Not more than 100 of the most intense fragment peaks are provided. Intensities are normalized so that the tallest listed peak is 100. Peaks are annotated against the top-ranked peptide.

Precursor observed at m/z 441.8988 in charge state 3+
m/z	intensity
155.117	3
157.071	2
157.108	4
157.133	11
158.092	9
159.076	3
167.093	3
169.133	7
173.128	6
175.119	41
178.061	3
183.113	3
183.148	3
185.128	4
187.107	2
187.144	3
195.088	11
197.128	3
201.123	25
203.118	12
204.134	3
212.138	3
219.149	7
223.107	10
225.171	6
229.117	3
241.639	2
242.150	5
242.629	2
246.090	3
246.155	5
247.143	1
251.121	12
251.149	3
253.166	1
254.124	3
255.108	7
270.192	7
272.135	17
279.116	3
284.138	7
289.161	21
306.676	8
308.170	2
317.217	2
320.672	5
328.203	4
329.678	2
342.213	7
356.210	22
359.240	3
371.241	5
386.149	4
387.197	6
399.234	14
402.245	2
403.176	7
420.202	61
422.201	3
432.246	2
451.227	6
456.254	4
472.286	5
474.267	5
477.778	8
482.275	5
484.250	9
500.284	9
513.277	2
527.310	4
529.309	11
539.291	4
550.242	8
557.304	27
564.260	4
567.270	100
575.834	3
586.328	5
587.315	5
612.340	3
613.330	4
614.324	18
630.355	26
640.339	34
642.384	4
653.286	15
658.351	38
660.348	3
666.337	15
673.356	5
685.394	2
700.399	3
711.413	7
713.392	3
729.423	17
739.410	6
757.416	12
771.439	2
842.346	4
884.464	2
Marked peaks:
y1 +R 175.119
y2 +N 289.161
y3 +M 420.202
y4 +F 567.270
y4²⁺ 284.138
y5 +V 666.337
b2 +RL 270.192
b3 +E 399.234
b4 +T 500.284
b5 +G 557.304
b6 +T 658.351
b6²⁺ 329.678
b7 +V 757.416
y1-H2O 157.108
y1-NH3 158.092
y2-NH3 272.135
y3-NH3 403.176
y4-NH3 550.242
b2-NH3 253.166
b4-H2O 482.275
b4-H2O²⁺ 241.639
b5-H2O 539.291
b6-H2O 640.339
b6-H2O²⁺ 320.672
b7-H2O 739.410
a3 371.241
a4 472.286
a5 529.309
a6 630.355
a7 729.423
TG internal 159.076
TV-CO internal 173.128
TV-H2O internal 183.113
TV internal 201.123
VF-CO internal 219.149
MN internal 246.090
VF internal 247.143
FM-CO internal 251.121
FM internal 279.116
Top candidate: RLETGTVFMNR [99%]
PTMs: none; Formula: C56H94N18O17S; Calculated monoisotopic mass: 1322.6765 Da; Precursor error: -1.5 ppm; Backbone bonds with an ion: 9 of 10; Protein match: Aldehyde dehydrogenase, putative (SPO2608, Q5LQ87); Species: Ruegeria pomeroyi
Another precursor seems to contribute: MRFEYDPPDR (3+, m/z 442.54): y3 387.197, y4 484.250, b4 564.260, b6 842.346

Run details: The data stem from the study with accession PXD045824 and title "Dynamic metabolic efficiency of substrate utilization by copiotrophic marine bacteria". The study's record names Alteromonas macleodii and Ruegeria pomeroyi DSS-3. Experimental condition: strain: DSS-3; material: cells; medium: acetate. Proteolysis: trypsin. Instrument of acquisition: Orbitrap Fusion.